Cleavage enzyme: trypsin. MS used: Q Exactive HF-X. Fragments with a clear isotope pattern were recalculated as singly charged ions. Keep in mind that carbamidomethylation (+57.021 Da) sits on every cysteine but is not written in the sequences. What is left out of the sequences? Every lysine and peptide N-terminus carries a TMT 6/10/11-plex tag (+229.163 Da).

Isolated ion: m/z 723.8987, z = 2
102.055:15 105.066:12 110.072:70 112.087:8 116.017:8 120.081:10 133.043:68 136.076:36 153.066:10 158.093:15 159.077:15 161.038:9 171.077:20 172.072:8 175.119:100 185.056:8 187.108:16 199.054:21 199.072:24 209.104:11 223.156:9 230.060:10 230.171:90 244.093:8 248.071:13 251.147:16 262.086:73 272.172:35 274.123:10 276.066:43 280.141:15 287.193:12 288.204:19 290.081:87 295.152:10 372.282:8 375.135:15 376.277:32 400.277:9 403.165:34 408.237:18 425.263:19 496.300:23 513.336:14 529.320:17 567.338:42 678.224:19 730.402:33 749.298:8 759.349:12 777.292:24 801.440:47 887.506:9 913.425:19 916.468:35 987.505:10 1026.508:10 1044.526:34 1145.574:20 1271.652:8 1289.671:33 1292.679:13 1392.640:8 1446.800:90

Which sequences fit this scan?
GLEISGTFTHR, 99%

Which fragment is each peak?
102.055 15 imm E
105.066 12 none
110.072 70 imm H
112.087 8 imm R-17
116.017 8 none
120.081 10 imm F
133.043 68 none
136.076 36 none
153.066 10 none
158.093 15 y1-17
159.077 15 none
161.038 9 none
171.077 20 none
172.072 8 none
175.119 100 y1
185.056 8 none
187.108 16 none
199.054 21 none
199.072 24 none
209.104 11 none
223.156 9 none
230.060 10 none
230.171 90 cleaved tag
244.093 8 none
248.071 13 none
251.147 16 none
262.086 73 none
272.172 35 none
274.123 10 none
276.066 43 none
280.141 15 none
287.193 12 b1
288.204 19 none
290.081 87 none
295.152 10 y2-17
372.282 8 a2
375.135 15 none
376.277 32 none
400.277 9 b2
403.165 34 none
408.237 18 none
425.263 19 none
496.300 23 none
513.336 14 none
529.320 17 b3
567.338 42 none
678.224 19 none
730.402 33 none
749.298 8 none
759.349 12 none
777.292 24 none
801.440 47 none
887.506 9 b7
913.425 19 none
916.468 35 none
987.505 10 none
1026.508 10 none
1044.526 34 none
1145.574 20 none
1271.652 8 none
1289.671 33 none
1292.679 13 none
1392.640 8 none
1446.800 90 precursor

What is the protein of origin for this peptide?
AP-2 complex subunit beta (AP2B1, P63010), residues 722 to 732.

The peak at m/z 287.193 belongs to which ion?
At m/z 287.193: b1, corresponding to the first residue (G), charge 1+.